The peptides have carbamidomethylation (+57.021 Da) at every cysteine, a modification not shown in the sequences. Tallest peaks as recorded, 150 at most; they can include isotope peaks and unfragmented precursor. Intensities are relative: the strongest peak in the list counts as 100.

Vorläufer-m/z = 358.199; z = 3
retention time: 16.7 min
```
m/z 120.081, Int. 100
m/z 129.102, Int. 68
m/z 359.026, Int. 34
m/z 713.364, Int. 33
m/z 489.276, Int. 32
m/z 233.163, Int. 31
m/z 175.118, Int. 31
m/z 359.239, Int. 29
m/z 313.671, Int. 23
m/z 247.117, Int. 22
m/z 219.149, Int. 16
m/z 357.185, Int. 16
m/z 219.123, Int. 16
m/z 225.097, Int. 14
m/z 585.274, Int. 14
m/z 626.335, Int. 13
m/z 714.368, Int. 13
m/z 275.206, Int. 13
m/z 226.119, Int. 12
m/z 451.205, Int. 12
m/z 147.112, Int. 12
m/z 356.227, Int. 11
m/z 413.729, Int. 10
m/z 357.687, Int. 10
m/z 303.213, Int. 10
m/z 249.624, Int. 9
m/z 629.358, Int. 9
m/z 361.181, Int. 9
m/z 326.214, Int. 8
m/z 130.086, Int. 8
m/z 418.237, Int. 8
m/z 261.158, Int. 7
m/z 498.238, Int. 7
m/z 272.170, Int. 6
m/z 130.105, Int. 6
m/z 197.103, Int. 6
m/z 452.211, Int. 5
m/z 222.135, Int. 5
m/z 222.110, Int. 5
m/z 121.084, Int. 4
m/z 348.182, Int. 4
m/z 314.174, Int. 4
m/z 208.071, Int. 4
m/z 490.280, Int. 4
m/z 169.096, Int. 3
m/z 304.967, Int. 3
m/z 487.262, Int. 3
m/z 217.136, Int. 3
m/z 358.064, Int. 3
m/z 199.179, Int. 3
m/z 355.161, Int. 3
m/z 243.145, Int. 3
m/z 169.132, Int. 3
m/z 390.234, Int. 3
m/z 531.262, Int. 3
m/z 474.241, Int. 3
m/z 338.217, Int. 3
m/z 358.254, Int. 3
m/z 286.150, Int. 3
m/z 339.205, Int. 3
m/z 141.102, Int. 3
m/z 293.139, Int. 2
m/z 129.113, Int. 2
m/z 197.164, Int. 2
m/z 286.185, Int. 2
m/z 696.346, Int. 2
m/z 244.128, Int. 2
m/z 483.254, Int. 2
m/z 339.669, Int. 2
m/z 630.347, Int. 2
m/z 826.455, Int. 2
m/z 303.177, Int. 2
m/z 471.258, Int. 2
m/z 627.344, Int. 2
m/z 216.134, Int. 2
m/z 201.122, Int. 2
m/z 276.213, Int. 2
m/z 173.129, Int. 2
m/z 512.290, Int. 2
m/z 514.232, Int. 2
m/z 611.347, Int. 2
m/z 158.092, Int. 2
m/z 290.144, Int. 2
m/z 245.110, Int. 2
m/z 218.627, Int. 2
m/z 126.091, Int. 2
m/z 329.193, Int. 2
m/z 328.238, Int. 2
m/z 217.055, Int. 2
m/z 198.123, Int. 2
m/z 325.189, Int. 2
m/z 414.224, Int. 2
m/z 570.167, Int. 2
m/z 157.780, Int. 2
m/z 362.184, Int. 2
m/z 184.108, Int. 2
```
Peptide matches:
1) VFLSHADRK [99%]
Monoisotopic mass: 1071.5825 Da
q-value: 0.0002
Organism: Mus musculus
Measured neutral mass: 1071.575 Da
Residues whose order the peaks leave open: none
Annotated peaks:
- y1, 147.112
- y2, 303.213
- y3, 418.237
- y4, 489.276
- y5, 626.335
- y5++, 313.671
- y6, 713.364
- y7, 826.455
- y7++, 413.729
- y8++, 487.262
- y1-H2O, 129.102
- y1-NH3, 130.086
- y2-NH3, 286.185
- y6-NH3, 696.346
- y6-H2O++, 348.182
- a2, 219.149
- internal LS-CO, 173.129
- internal SH-CO, 197.103
- internal LS, 201.122
- internal SH, 225.097
- internal FL-CO, 233.163
- internal FL, 261.158
- imm(F), 120.081
- imm(R), 129.113
- imm(F) iso1, 121.084
- y1-H2O iso1, 130.105
- y5++ iso1, 314.174
- y4 iso1, 490.280
- y6 iso1, 714.368

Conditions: Taxonomy: Mus musculus. The proteins were cleaved with trypsin. Instrument: Q Exactive HF, HCD.